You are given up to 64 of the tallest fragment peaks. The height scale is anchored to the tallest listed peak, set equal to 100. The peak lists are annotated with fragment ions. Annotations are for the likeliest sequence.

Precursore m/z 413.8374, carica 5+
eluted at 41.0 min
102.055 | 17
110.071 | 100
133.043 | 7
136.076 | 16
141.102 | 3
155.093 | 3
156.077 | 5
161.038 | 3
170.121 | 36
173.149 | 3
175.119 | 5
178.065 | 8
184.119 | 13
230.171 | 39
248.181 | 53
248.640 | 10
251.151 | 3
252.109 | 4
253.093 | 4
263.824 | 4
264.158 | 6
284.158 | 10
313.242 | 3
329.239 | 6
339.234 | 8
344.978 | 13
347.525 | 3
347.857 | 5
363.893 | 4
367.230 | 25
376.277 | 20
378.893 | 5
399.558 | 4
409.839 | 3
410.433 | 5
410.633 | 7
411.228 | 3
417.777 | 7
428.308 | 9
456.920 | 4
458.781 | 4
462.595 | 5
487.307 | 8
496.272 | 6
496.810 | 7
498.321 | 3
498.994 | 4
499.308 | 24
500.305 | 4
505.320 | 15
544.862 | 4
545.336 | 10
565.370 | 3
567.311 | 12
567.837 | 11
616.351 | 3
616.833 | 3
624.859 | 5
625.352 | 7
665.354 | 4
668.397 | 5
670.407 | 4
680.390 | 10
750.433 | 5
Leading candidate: unidentified
Observed mass: 2064.151 Da

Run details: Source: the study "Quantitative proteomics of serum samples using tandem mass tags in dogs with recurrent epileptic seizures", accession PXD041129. The sample material stems from Canis lupus. Experimental condition: material: serum. Enzymatic digestion was performed using trypsin. Source instrument: Q Exactive.